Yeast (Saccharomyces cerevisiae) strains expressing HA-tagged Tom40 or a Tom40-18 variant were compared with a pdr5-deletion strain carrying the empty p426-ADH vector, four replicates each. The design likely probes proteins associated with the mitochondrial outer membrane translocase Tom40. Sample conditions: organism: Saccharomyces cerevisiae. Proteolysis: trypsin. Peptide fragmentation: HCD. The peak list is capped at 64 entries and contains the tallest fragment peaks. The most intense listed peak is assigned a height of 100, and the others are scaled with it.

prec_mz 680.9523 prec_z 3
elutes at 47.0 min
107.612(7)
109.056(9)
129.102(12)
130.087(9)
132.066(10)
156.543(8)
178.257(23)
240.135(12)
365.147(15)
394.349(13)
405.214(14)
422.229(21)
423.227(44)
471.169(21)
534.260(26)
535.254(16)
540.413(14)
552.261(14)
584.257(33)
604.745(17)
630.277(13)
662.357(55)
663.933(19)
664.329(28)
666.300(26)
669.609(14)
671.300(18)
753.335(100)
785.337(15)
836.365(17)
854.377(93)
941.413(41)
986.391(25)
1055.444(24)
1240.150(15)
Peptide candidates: {"DSMHISNSNNSTSEDTSSK": "almost certain"}
PTMs: none
Matched intensity: 54%
Backbone bonds with an ion: 10 of 18
Precursor neutral mass: 2039.835 Da
Identified fragments:
y1-H2O	129.102
y1-NH3	130.087
y4	422.229
b4	471.169
b5	584.257
y6	666.300
b6	671.300
y7	753.335
b7	785.337
y8-H2O	836.365
y8	854.377
y9	941.413
b9	986.391
y10	1055.444